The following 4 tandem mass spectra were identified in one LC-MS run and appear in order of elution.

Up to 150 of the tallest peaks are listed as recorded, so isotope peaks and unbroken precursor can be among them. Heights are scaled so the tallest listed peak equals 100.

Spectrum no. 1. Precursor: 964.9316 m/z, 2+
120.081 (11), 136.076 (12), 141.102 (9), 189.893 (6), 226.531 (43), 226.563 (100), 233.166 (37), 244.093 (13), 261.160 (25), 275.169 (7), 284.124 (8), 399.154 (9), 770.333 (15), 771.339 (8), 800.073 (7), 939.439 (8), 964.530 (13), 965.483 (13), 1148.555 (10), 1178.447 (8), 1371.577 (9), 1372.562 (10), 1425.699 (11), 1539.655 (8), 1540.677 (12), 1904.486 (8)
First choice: IFEPADDTTEDAWYQK
Chance of being right: 90%
Formula: C87H121N19O31 | Mass error: +0.5 ppm | Bonds covered: 5 of 15
Fragment ions: Imm-F = 120.08, Imm-Y = 136.08, a2 = 233.17, b2 = 261.16, y2 = 275.17, int. PAD = 284.12, int. PADD = 399.15, y13^2 = 770.33, y7 = 939.44, y11 = 1371.58, y13 = 1539.66

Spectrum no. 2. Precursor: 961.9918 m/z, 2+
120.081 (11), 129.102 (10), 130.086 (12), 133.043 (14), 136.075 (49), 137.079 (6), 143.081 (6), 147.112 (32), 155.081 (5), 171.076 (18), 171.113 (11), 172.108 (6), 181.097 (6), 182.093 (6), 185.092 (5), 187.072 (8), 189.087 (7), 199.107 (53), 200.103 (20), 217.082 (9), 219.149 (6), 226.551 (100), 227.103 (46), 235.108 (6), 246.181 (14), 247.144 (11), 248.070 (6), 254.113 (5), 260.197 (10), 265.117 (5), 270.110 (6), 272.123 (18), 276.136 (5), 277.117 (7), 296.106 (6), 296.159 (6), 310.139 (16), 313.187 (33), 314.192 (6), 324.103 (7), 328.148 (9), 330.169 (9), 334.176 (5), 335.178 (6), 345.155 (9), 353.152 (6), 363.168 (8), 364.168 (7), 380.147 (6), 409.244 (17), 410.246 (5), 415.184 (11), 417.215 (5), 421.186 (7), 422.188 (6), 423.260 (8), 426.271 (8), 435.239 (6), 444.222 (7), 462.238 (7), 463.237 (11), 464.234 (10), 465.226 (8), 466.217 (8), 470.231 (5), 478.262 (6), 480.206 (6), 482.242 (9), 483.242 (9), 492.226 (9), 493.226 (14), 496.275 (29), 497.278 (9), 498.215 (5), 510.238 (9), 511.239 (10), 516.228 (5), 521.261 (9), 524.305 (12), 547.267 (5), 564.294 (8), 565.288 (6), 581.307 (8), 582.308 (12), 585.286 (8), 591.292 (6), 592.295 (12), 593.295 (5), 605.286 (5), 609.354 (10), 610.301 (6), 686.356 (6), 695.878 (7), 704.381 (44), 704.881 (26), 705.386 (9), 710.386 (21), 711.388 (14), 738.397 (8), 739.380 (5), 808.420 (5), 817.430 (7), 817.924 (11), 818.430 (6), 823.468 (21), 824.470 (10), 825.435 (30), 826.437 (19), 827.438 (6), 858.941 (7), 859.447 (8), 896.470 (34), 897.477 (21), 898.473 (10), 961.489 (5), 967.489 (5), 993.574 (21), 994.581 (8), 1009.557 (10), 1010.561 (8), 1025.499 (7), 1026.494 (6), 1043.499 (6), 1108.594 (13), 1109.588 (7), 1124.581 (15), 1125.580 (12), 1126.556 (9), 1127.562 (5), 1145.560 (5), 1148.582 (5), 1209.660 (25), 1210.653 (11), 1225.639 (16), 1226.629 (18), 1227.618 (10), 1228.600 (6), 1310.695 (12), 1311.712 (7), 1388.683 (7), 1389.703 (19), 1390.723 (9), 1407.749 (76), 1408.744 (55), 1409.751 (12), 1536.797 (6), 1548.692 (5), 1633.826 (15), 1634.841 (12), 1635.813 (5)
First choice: TSTPEPTTDGIIWTYLK
Chance of being right: 99%
Formula: C88H135N19O29 | Mass error: +0.9 ppm | Bonds covered: 14 of 16
Fragment ions: y1-18 = 129.10, y1-17 = 130.09, Imm-Y = 136.08, Imm-Y 13C = 137.08, y1 = 147.11, b2-18 = 171.08, b2 = 189.09, y2 = 260.20, b3-18 = 272.12, int. TPE-18 = 310.14, int. TPE = 328.15, int. STPE = 415.18, y3 = 423.26, b5-18 = 498.22, b5 = 516.23, y4 = 524.31, int. PTTDGI = 585.29, y12-17^2 = 695.88, y12^2 = 704.38, y12^2 13C = 704.88, y12^2 13C2 = 705.39, y5 = 710.39, y5 13C = 711.39, y14-18^2 = 808.42, y14^2 = 817.43, y6 = 823.47, y6 13C = 824.47, y15-18^2 = 858.94, y15-17^2 = 859.45, y8 = 993.57, y8 13C = 994.58, y9 = 1108.59, y9 13C = 1109.59, y10 = 1209.66, y10 13C = 1210.65, y11 = 1310.70, y12 = 1407.75, y12 13C = 1408.74, y12 13C2 = 1409.75, y13 = 1536.80, y14 = 1633.83, y14 13C = 1634.84
Likely co-fragmented peptide: QAILSETGGGETTSC[Carbamidomethyl]YTDLASELSYVK (3+, m/z 960.78): b2 = 200.10, y2 = 246.18, b3 = 313.19, y3 = 409.24, b4 = 426.27, y4 = 496.28, y6 = 738.40, y7 = 825.44, y8 = 896.47, y9 = 1009.56, b11 = 1043.50, y10 = 1124.58, y12 = 1388.68

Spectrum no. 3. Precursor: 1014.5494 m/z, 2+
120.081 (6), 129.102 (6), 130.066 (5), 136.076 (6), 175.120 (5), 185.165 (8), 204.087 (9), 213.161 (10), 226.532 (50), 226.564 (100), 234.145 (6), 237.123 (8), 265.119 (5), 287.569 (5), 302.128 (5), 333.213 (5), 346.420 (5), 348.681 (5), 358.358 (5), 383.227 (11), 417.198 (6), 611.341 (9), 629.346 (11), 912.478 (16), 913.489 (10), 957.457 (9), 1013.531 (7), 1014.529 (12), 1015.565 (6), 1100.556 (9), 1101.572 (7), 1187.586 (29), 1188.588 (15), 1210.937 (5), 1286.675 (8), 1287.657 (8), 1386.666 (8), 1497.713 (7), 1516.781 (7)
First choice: VITSIDLVSSTPTFSFVSK
Chance of being right: 90%
Formula: C93H150N20O30 | Mass error: +0.8 ppm | Bonds covered: 8 of 18
Fragment ions: Imm-F = 120.08, y1-18 = 129.10, a2 = 185.17, b2 = 213.16, y2 = 234.15, y3 = 333.21, b4-18 = 383.23, int. TSID = 417.20, b6-18 = 611.34, b6 = 629.35, y8 = 912.48, y8 13C = 913.49, y10 = 1100.56, y11 = 1187.59, y11 13C = 1188.59, y12 = 1286.68

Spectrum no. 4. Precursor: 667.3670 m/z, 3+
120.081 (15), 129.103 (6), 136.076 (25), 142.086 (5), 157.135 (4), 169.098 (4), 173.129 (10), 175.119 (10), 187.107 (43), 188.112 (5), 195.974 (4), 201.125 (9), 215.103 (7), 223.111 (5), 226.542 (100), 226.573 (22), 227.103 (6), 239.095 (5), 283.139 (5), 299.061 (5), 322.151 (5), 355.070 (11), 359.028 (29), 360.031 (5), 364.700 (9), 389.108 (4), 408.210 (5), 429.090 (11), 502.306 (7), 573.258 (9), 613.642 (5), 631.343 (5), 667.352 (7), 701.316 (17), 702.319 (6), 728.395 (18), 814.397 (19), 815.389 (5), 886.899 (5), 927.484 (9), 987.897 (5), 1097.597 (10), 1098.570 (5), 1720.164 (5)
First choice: SLEVYHFLGLLPEVVER
Chance of being right: 90%
Formula: C94H146N22O26 | Mass error: +0.7 ppm | Bonds covered: 5 of 16
Fragment ions: Imm-F = 120.08, Imm-Y = 136.08, a2 = 173.13, y1 = 175.12, b2 = 201.13, y6^2 = 364.70, y4 = 502.31, y5 = 631.34, y6 = 728.40

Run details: Sample species: Fomitopsis pinicola. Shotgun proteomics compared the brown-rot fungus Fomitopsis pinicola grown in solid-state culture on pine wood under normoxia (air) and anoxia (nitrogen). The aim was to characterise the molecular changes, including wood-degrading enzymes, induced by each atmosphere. The protease used was trypsin. Source instrument: Orbitrap Exploris 480.